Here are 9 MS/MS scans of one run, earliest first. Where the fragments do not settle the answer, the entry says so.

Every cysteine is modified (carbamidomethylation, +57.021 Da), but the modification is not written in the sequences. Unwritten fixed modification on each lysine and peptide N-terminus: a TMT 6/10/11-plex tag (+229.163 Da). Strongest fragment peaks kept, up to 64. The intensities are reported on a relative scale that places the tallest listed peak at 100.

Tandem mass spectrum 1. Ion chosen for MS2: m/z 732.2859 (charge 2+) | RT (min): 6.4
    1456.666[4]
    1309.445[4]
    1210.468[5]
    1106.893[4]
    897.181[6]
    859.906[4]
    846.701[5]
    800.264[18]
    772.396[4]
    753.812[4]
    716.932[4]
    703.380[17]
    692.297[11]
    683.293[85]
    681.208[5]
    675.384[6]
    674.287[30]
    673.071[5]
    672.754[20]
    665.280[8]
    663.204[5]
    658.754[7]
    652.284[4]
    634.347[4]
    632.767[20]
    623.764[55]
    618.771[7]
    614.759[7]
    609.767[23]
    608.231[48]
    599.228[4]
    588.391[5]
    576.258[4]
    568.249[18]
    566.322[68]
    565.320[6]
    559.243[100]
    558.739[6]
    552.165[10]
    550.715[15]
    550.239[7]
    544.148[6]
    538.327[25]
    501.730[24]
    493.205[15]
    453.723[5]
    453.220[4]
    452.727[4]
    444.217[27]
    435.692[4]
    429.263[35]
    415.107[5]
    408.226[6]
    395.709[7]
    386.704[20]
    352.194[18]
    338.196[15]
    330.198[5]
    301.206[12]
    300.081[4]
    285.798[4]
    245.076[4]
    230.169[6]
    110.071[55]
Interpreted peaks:
m/z 559.24: b8-H3PO4++
m/z 683.29: prec-H3PO4++
m/z 566.32: b3+
m/z 623.76: b9-H3PO4++
m/z 110.07: immonium H
m/z 608.23: b8++
m/z 429.26: b2+
m/z 444.22: b6-H3PO4++
m/z 538.33: a3+
m/z 501.73: b7-H3PO4++
m/z 672.75: b9++
m/z 386.70: b5-H3PO4++
m/z 800.26: y7-H3PO4+
m/z 703.38: b4+
m/z 550.72: b7++
m/z 493.21: b6++
m/z 301.21: b1+
m/z 675.38: a4+
m/z 230.17: whole tag
m/z 663.20: y6-H3PO4+
m/z 245.08: DE internal
m/z 599.23: b8-H2O++
m/z 435.69: b5++
m/z 772.40: b5-H3PO4+
Rank 1: AQHHS(+79.97)DDDET
Probability correct: 0.99
Also possible: none in contention
Mods: phosphorylation on S5
Calculated monoisotopic mass: 1462.5565 Da
Share of listed intensity explained: 68%
Backbone bonds with an ion: 9 of 9

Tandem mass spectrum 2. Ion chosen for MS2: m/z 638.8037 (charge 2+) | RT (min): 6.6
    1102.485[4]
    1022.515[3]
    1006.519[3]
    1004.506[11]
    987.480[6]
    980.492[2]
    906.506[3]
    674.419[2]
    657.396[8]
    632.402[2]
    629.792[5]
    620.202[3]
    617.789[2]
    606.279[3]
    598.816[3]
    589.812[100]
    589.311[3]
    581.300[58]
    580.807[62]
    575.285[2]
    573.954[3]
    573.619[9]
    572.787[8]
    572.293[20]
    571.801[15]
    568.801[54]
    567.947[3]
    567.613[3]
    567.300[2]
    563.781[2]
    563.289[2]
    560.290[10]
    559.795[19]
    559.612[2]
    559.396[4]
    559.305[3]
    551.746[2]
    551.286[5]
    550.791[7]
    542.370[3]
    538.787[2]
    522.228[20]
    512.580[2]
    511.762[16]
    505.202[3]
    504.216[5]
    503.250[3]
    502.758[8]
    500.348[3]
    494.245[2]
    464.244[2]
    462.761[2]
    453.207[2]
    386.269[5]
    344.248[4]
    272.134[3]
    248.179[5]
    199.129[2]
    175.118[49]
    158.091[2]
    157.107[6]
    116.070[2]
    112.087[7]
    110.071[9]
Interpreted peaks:
m/z 589.81: prec-H3PO4++
m/z 175.12: y1+
m/z 522.23: y4-H3PO4+
m/z 1004.51: b6-H3PO4+
m/z 502.76: b6-H3PO4++
m/z 657.40: b3+
m/z 112.09: immonium R-NH3
m/z 157.11: y1-H2O+
m/z 629.79: prec-H2O++
m/z 386.27: b1+
m/z 1102.49: b6+
m/z 542.37: b2+
m/z 272.13: y2-H2O+
m/z 620.20: y4+
m/z 453.21: y3+
m/z 158.09: y1-NH3+
m/z 551.75: b6++
Rank 1: RRDS(+79.97)YDR
Probability correct: 0.99
Also possible: none in contention
Mods: phosphorylation on S4
Calculated monoisotopic mass: 1275.5924 Da
Share of listed intensity explained: 38%
Backbone bonds with an ion: 5 of 6

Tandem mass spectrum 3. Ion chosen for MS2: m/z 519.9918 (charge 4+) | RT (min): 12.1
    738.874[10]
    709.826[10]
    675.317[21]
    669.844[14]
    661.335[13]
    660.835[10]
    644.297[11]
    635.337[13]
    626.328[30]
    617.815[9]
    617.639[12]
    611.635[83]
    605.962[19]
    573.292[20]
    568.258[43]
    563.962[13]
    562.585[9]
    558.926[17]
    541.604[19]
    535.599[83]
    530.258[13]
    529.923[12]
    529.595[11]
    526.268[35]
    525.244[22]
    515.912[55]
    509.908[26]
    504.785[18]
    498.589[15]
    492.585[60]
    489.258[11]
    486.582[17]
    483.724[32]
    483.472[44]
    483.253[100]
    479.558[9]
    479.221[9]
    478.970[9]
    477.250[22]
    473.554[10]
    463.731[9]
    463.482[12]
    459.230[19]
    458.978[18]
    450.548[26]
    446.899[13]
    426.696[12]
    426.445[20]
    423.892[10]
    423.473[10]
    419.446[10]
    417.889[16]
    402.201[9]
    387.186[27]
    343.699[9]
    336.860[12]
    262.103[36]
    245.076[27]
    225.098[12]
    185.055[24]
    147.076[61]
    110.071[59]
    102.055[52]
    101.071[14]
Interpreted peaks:
m/z 147.08: y1+
m/z 110.07: immonium H
m/z 102.06: immonium E
m/z 568.26: b11+++
m/z 262.10: y2+
m/z 626.33: b8-H3PO4++
m/z 245.08: y2-NH3+
m/z 450.55: b8+++
m/z 525.24: b10+++
m/z 675.32: b8++
m/z 504.79: b6-H3PO4++
m/z 101.07: immonium Q
m/z 669.84: b9-H3PO4++
m/z 644.30: b13+++
m/z 709.83: b9-H2O++
m/z 343.70: b3++
m/z 479.56: b9+++
Rank 1: HYRPRS(+79.97)QDSHELDQ
Probability correct: 0.98
Also possible: none in contention
Mods: phosphorylation on S6
Calculated monoisotopic mass: 2075.9377 Da
Share of listed intensity explained: 31%
Backbone bonds with an ion: 7 of 13

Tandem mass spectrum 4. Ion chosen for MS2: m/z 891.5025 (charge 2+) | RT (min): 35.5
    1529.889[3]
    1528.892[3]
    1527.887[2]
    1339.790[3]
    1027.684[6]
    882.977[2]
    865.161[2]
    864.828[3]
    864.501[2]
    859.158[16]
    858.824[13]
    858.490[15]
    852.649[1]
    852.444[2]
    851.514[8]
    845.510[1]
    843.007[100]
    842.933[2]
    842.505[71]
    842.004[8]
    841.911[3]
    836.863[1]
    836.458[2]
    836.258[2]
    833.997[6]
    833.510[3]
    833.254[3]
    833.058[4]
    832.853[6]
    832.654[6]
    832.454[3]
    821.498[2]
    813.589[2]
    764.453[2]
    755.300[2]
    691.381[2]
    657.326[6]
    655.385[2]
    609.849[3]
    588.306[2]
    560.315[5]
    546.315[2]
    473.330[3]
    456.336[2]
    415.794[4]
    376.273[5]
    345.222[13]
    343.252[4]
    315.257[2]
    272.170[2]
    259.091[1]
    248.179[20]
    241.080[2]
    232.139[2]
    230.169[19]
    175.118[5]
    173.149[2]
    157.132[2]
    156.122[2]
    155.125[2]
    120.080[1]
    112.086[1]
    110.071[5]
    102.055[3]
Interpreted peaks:
m/z 843.01: prec-H3PO4++ M+1
m/z 842.51: prec-H3PO4++
m/z 230.17: whole tag
m/z 345.22: y3+
m/z 1027.68: b5+
m/z 657.33: y6-H3PO4+
m/z 175.12: y1+
m/z 343.25: b1+
m/z 1339.79: b8-H3PO4+
m/z 588.31: y5+
m/z 456.34: b2+
m/z 882.98: prec-NH3++
m/z 232.14: y2+
m/z 813.59: b3+
m/z 315.26: a1+
m/z 755.30: y6+
m/z 112.09: immonium R-NH3
Rank 1: LIKVDS(+79.97)QDLGR
Probability correct: 0.99
Also possible: none in contention
Mods: phosphorylation on S6
Calculated monoisotopic mass: 1780.9854 Da
Share of listed intensity explained: 55%
Backbone bonds with an ion: 8 of 10

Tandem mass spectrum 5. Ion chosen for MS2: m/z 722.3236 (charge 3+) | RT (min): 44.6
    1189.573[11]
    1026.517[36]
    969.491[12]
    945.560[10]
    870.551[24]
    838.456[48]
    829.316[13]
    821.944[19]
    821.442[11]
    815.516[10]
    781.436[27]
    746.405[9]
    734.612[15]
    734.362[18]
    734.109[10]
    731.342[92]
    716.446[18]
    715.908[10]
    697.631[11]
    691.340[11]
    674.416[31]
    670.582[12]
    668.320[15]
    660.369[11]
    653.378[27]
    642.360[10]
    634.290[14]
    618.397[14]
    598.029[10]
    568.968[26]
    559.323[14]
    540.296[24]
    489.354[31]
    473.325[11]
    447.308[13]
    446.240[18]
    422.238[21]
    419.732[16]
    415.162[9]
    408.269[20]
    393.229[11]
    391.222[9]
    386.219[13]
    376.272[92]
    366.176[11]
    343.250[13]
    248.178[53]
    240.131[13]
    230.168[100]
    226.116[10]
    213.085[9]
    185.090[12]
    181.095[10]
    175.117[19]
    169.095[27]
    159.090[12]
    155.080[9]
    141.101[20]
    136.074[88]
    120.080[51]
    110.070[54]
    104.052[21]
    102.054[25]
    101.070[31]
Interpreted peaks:
m/z 230.17: whole tag
m/z 731.34: y7-H3PO4+
m/z 136.07: immonium Y
m/z 120.08: immonium F
m/z 838.46: b5+
m/z 1026.52: b7+
m/z 101.07: immonium Q
m/z 781.44: b4+
m/z 653.38: b3+
m/z 540.30: b2+
m/z 104.05: immonium M
m/z 175.12: y1+
m/z 634.29: y6-H3PO4+
m/z 829.32: y7+
m/z 969.49: b6+
m/z 393.23: b1+
m/z 366.18: y7-H3PO4++
m/z 1189.57: b8+
m/z 415.16: y7++
Rank 1: YFIQGMGYM(+15.99)PSAS(+79.97)MTR
Probability correct: 0.60
Also possible: YFIQGMGYM(+15.99)PSASMT(+79.97)R, probability 0.20; YFIQGMGYM(+15.99)PS(+79.97)ASMTR, probability 0.15

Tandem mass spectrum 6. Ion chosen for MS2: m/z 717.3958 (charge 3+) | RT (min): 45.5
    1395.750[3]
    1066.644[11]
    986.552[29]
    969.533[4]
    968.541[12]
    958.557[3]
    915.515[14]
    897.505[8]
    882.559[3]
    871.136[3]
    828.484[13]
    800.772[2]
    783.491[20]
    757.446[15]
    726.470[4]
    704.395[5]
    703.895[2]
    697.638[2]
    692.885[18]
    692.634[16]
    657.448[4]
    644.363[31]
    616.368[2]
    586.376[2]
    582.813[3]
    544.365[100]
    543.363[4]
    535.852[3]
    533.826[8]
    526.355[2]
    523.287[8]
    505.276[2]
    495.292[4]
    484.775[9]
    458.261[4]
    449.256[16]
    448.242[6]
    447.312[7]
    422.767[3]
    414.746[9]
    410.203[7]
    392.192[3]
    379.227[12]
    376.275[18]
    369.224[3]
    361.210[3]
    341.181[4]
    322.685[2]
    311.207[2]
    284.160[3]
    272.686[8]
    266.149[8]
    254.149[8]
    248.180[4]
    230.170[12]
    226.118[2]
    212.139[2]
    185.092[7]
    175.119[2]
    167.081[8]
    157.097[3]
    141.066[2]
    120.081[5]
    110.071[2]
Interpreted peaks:
m/z 544.37: y3+
m/z 644.36: b4+
m/z 986.55: b8+
m/z 783.49: y6-H3PO4+
m/z 376.28: y1+
m/z 757.45: b5+
m/z 915.52: b7+
m/z 828.48: b6+
m/z 968.54: b8-H2O+
m/z 230.17: whole tag
m/z 1066.64: y9-H3PO4+
m/z 167.08: SP-H2O internal
m/z 272.69: y3++
m/z 897.51: b7-H2O+
m/z 533.83: y9-H3PO4++
m/z 266.15: SPV-H2O internal
m/z 185.09: SP internal
m/z 447.31: y2+
m/z 448.24: b2+
m/z 341.18: PSVG internal
m/z 657.45: y4+
m/z 726.47: y5-H3PO4+
m/z 284.16: SPV internal
m/z 157.10: VG internal
m/z 1395.75: b13-H3PO4+
m/z 958.56: a8+
m/z 582.81: y9++
m/z 882.56: y7-H3PO4+
m/z 361.21: b1+
m/z 616.37: a4+
m/z 526.36: y3-H2O+
Rank 1: MSPVLASAPSVGS(+79.97)IPAK
Probability correct: 0.98
Also possible: none in contention
Mods: phosphorylation on S13
Calculated monoisotopic mass: 2149.1624 Da
Share of listed intensity explained: 68%
Backbone bonds with an ion: 11 of 16

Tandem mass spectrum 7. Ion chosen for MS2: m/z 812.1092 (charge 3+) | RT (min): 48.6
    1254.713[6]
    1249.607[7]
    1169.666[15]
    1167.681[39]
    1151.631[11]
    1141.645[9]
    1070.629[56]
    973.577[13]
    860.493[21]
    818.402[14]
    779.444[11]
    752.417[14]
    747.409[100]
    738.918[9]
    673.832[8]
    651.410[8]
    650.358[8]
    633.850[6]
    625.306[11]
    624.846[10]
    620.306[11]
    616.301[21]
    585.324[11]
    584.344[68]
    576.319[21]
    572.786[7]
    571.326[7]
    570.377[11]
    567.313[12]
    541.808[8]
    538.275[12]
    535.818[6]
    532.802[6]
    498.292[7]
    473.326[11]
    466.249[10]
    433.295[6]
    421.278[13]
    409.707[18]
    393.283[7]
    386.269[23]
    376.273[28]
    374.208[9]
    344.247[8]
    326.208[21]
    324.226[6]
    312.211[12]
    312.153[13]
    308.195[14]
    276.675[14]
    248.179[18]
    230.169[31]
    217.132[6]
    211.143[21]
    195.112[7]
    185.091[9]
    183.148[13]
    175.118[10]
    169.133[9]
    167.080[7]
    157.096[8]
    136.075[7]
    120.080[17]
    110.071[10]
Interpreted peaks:
m/z 747.41: y7+
m/z 584.34: y11++
m/z 1070.63: y10+
m/z 1167.68: y11+
m/z 230.17: whole tag
m/z 386.27: b1+
m/z 326.21: b4-H3PO4++
m/z 211.14: PL internal
m/z 860.49: y8+
m/z 409.71: b5-H2O++
m/z 120.08: immonium F
m/z 308.20: PPL internal
m/z 276.68: b3-H3PO4++
m/z 818.40: b5-H2O+
m/z 183.15: PL-CO internal
m/z 973.58: y9+
m/z 421.28: PPLL internal
m/z 538.28: b8-H2O++
m/z 779.44: prec-H3PO4+++
m/z 625.31: b10-H2O++
m/z 585.32: b10-H3PO4++
m/z 175.12: y1+
m/z 466.25: b6-H2O++
m/z 374.21: y7++
m/z 185.09: SP internal
m/z 738.92: b13-H3PO4++
m/z 157.10: SP-CO internal
m/z 651.41: b4-H3PO4+
m/z 541.81: b9-H3PO4++
m/z 673.83: b11-H2O++
m/z 650.36: y6+
m/z 498.29: b8-H3PO4++
m/z 167.08: SP-H2O internal
m/z 195.11: PP internal
m/z 1249.61: b10-H2O+
m/z 535.82: y10++
m/z 324.23: PLL internal
m/z 1254.71: y12+
m/z 633.85: b11-H3PO4++
Rank 1: RPS(+79.97)VSLGSSSPPLLPSLAGFR
Probability correct: 0.99
Also possible: none in contention
Mods: phosphorylation on S3
Calculated monoisotopic mass: 2433.2984 Da
Share of listed intensity explained: 70%
Backbone bonds with an ion: 9 of 20

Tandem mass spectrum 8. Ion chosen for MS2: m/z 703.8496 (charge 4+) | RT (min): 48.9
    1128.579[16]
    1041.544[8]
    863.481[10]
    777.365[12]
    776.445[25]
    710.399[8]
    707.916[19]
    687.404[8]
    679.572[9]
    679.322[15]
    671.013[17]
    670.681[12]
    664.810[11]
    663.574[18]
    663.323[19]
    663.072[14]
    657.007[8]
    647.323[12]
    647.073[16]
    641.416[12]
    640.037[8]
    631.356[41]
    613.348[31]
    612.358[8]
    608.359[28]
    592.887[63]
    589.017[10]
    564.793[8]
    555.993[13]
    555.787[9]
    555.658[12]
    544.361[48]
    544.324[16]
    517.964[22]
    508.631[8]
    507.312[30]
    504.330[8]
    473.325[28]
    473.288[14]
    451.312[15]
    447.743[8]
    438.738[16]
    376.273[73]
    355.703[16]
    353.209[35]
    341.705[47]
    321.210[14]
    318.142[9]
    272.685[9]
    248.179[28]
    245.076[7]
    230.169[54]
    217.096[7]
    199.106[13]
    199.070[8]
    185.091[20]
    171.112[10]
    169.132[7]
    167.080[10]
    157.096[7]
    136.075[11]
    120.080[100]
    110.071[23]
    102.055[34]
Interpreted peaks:
m/z 120.08: immonium F
m/z 376.27: y1+
m/z 230.17: whole tag
m/z 631.36: b5+
m/z 353.21: y4++
m/z 613.35: b5-H2O+
m/z 507.31: y2+
m/z 608.36: y3+
m/z 776.45: y5+
m/z 1128.58: b10-H3PO4+
m/z 544.32: b4+
m/z 473.29: b3+
m/z 863.48: y6+
m/z 710.40: b6-H2O+
m/z 1041.54: b9-H3PO4+
m/z 687.40: y4-H2O+
Rank 1: ATAASPPS(+79.97)FSPSSGFTFSAPTMK
Probability correct: 0.55
Also possible: ATAAS(+79.97)PPSFSPSSGFTFSAPTMK, probability 0.35; ATAASPPSFS(+79.97)PSSGFTFSAPTMK, probability 0.05

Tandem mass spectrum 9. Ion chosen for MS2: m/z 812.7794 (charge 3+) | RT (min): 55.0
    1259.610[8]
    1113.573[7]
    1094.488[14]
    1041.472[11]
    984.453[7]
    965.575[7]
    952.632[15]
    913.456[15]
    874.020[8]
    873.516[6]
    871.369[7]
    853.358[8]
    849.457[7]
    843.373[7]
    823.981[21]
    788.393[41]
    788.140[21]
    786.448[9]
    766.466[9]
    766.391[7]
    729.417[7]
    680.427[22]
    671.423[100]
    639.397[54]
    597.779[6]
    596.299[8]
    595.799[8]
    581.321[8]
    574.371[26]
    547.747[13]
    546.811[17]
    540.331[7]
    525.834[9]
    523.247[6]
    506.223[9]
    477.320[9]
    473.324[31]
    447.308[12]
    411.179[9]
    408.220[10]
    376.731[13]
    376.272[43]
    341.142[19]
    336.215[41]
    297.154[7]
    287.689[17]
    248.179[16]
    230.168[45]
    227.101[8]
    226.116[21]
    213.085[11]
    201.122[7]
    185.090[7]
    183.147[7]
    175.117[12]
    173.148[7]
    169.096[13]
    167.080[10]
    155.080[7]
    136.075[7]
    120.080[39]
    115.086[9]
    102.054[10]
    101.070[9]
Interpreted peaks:
m/z 671.42: y4+
m/z 639.40: b5-H3PO4+
m/z 230.17: whole tag
m/z 376.27: y1+
m/z 336.22: y4++
m/z 120.08: immonium F
m/z 574.37: y3+
m/z 341.14: PEN internal
m/z 287.69: y3++
m/z 102.05: immonium E
m/z 786.45: y5+
m/z 477.32: y2+
m/z 1259.61: b10-H2O+
m/z 540.33: b4-H3PO4+
Rank 1: VAAS(+79.97)VPENLSLFLDPPTK
Probability correct: 0.90
Also possible: none in contention
Mods: phosphorylation on S4
Calculated monoisotopic mass: 2435.3119 Da
Share of listed intensity explained: 43%
Backbone bonds with an ion: 5 of 17

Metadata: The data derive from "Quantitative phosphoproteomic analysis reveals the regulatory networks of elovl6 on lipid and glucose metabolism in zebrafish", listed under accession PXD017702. Sample: Danio rerio. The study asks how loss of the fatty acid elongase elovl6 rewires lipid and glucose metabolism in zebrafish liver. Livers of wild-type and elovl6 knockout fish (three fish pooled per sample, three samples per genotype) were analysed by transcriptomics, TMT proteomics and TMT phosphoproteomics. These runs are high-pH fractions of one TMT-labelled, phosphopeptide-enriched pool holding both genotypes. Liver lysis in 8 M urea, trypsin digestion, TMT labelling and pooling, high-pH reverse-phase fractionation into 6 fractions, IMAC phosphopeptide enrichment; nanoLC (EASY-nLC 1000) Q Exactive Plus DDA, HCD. Sample details: material: liver; extract: IMAC phosphopeptide enrichment; tmt mix: wild type and elovl6 knockout livers. The peptides result from digestion with trypsin. Acquired on Q Exactive Plus with HCD.